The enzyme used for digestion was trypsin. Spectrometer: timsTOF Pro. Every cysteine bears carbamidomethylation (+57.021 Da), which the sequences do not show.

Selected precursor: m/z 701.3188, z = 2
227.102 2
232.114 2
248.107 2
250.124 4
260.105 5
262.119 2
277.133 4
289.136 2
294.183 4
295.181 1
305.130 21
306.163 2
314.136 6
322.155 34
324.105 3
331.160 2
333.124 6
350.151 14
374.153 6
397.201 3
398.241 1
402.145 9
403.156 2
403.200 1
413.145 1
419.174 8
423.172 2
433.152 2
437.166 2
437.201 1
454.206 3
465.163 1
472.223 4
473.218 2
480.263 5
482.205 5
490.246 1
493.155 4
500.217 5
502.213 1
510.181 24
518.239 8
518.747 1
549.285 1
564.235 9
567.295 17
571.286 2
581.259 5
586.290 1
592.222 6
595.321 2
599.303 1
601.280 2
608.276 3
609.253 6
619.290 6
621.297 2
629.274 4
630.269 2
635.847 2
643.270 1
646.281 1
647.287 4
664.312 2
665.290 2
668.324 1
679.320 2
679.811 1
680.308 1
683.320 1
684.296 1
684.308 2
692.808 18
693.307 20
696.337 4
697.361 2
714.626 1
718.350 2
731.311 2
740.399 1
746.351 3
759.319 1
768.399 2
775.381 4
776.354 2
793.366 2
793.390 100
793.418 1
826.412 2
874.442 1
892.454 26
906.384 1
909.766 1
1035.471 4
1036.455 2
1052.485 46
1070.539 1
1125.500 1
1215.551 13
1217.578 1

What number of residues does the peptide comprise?
10 residues in total.

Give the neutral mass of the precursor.
A neutral mass of 1400.623 Da follows from (m/z − 1.00728) × 2.

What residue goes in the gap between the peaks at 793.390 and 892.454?
The difference is 99.064, which corresponds to valine (V), residue mass 99.068.

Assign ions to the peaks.
- int(PE), 227.102
- int(CV-CO), 232.114
- int(CV), 260.105
- y2, 294.183
- int(PES), 314.136
- a2, 322.155
- int(YC), 324.105
- b2, 350.151
- y6(2+), 397.201
- int(YCV), 423.172
- y3, 480.263
- int(PESW), 500.217
- b3, 510.181
- y8-NH3(2+), 518.239
- y4-H2O, 549.285
- y4, 567.295
- a4, 581.259
- y9(2+), 608.276
- b4, 609.253
- int(PESWF), 647.287
- y5-NH3, 679.320
- prec-NH3(2+), 692.808
- prec-NH3(2+) M+1, 693.307
- y5, 696.337
- y6-H2O, 775.381
- y6-NH3, 776.354
- y6, 793.390
- y7-H2O, 874.442
- y7, 892.454
- y8-NH3, 1035.471
- y8, 1052.485
- y9, 1215.551

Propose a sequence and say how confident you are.
WYCVPESWFK - secure

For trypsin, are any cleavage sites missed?
No missed cleavages.

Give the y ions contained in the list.
y2, y3, y4, y5, y6, y7, y8 and y9.

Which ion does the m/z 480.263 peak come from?
The peak at m/z 480.263 belongs to y3, i.e. the last 3 residues (WFK), charge 1+.

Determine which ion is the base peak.
m/z: 793.390 | Ion: y6 | Description: the last 6 residues (PESWFK), charge 1+